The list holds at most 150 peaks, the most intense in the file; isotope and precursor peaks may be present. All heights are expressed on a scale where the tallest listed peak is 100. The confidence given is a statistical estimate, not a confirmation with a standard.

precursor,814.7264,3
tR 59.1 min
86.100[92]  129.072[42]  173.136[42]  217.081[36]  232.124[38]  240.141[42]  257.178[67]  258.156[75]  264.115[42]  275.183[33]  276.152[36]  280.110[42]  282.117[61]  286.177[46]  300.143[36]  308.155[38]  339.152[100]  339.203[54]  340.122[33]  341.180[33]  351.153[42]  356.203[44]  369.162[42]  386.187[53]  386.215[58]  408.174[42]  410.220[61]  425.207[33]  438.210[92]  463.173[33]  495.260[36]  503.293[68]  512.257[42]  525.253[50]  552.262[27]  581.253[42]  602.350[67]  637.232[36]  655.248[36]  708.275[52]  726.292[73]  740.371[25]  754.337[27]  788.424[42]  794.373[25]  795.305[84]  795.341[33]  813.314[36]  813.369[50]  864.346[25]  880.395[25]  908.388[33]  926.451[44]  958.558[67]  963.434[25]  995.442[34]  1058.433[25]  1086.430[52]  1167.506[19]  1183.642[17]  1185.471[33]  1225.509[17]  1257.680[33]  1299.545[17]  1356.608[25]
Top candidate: SGHGVGC[Carbamidomethyl]ASLC[Carbamidomethyl]VGGGQGLSVVVEQK
Est. probability: 99%
Next best: nothing close
Chemical formula: C100H168N32O35S2; Intensity explained: 45%; Backbone bonds with an ion: 14 of 24; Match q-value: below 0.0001; Precursor neutral mass: 2441.157 Da; Order not shown by the fragments: S1-H3, G6-C7, S9-L10, G17-L18, S19-V20, V22-K25
Peak assignments: 503.293 y4 | 602.350 y5 | 788.424 y7 | 958.558 y9 | 1257.680 y13 | 282.117 b3 | 339.152 b4 | 438.210 b5 | 655.248 b7 | 726.292 b8 | 926.451 b10 | 1086.430 b11 | 1185.471 b12 | 1299.545 b14 | 1356.608 b15 | 386.215 y3-H2O | 1183.642 y12-NH3 | 264.115 b3-H2O | 637.232 b7-H2O | 708.275 b8-H2O | 795.305 b9-H2O | 908.388 b10-H2O | 1167.506 b12-H2O | 410.220 a5 | 286.177 internal SVV

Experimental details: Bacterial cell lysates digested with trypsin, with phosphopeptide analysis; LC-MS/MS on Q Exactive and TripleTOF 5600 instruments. Sample details: organism: Helicobacter pylori. Proteins were subjected to digestion with trypsin.